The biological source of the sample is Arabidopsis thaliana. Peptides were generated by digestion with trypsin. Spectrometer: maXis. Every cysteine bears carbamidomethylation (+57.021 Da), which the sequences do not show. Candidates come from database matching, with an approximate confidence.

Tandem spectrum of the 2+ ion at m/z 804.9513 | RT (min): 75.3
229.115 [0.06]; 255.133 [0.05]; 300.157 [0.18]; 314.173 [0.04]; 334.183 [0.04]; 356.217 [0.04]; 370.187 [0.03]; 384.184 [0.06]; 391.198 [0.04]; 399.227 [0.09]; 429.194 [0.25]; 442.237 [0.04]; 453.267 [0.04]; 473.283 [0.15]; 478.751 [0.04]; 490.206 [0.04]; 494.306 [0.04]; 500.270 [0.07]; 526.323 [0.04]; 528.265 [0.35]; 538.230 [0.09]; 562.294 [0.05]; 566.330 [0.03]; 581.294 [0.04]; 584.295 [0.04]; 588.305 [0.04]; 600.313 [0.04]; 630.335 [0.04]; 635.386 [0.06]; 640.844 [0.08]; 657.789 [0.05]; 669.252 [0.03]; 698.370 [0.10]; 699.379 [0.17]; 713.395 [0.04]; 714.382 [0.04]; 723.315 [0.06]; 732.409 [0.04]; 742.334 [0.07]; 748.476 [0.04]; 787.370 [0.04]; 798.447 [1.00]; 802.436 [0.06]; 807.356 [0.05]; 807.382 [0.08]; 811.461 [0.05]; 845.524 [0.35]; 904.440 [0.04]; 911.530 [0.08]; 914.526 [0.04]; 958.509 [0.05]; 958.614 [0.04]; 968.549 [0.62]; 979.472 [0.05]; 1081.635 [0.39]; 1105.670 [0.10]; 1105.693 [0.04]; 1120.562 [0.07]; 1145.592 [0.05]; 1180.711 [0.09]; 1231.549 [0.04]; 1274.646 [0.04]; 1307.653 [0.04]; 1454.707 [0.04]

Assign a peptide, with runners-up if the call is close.
DLAEVIGIPIDALNR (99%)

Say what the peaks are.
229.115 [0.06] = b2; 255.133 [0.05] = n/a; 300.157 [0.18] = b3; 314.173 [0.04] = internal LAE; 334.183 [0.04] = n/a; 356.217 [0.04] = n/a; 370.187 [0.03] = n/a; 384.184 [0.06] = n/a; 391.198 [0.04] = n/a; 399.227 [0.09] = n/a; 429.194 [0.25] = b4; 442.237 [0.04] = n/a; 453.267 [0.04] = n/a; 473.283 [0.15] = y4; 478.751 [0.04] = n/a; 490.206 [0.04] = n/a; 494.306 [0.04] = n/a; 500.270 [0.07] = a5; 526.323 [0.04] = n/a; 528.265 [0.35] = b5; 538.230 [0.09] = n/a; 562.294 [0.05] = n/a; 566.330 [0.03] = n/a; 581.294 [0.04] = n/a; 584.295 [0.04] = n/a; 588.305 [0.04] = y5; 600.313 [0.04] = n/a; 630.335 [0.04] = n/a; 635.386 [0.06] = n/a; 640.844 [0.08] = n/a; 657.789 [0.05] = n/a; 669.252 [0.03] = n/a; 698.370 [0.10] = b7; 699.379 [0.17] = n/a; 713.395 [0.04] = n/a; 714.382 [0.04] = n/a; 723.315 [0.06] = n/a; 732.409 [0.04] = n/a; 742.334 [0.07] = n/a; 748.476 [0.04] = n/a; 787.370 [0.04] = n/a; 798.447 [1.00] = y7; 802.436 [0.06] = n/a; 807.356 [0.05] = n/a; 807.382 [0.08] = n/a; 811.461 [0.05] = b8; 845.524 [0.35] = n/a; 904.440 [0.04] = n/a; 911.530 [0.08] = y8; 914.526 [0.04] = n/a; 958.509 [0.05] = n/a; 958.614 [0.04] = n/a; 968.549 [0.62] = y9; 979.472 [0.05] = n/a; 1081.635 [0.39] = y10; 1105.670 [0.10] = n/a; 1105.693 [0.04] = n/a; 1120.562 [0.07] = n/a; 1145.592 [0.05] = n/a; 1180.711 [0.09] = y11; 1231.549 [0.04] = n/a; 1274.646 [0.04] = n/a; 1307.653 [0.04] = n/a; 1454.707 [0.04] = n/a